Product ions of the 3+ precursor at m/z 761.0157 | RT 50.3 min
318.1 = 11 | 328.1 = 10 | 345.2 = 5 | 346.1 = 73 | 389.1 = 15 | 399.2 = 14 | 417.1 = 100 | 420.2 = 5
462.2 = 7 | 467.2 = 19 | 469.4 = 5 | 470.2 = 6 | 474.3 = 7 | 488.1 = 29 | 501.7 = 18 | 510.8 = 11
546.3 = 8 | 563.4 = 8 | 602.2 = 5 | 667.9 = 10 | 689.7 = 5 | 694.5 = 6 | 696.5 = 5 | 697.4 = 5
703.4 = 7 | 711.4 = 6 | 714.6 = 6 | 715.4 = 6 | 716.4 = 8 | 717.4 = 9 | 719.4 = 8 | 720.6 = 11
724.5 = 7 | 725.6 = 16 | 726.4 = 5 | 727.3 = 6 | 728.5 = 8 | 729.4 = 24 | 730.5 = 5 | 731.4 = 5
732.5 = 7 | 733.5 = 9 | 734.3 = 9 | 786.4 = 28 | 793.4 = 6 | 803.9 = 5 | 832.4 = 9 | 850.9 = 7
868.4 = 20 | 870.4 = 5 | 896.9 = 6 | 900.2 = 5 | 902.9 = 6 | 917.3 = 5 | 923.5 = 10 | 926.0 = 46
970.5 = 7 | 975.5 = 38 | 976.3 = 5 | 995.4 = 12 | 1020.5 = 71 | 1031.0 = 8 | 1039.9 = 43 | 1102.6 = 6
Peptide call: AMEVDERPTEQYS(fo)DIGGLDK (85%)
PTMs: formylation on S13
Monoisotopic mass: 2280.0216 Da
Precursor mass error: +1.6 ppm
Matched intensity: 37%
Backbone bonds with an ion: 10 of 19
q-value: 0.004
Neutral mass: 2280.025 Da
Peak assignments:
417.1 → y8++
546.3 → b5+
602.2 → y6+
716.4 → b12-H2O++
717.4 → y7+
725.6 → b12++
803.9 → y14++
832.4 → y8+
868.4 → y15++
896.9 → b15++
926.0 → y16++
975.5 → y17++
995.4 → y9+
1031.0 → y18-H2O++
1039.9 → y18++

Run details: The study covers Mus musculus and Rattus norvegicus. Conditions of this sample: material: brain membrane fraction; treatment: affinity purification with anti-NRX1-3; method: Orbitrap Elite, CID top10. Digestion protease: trypsin. Fragmentation type: CID. Fragments were measured at unit resolution, so match them within 0.5 m/z.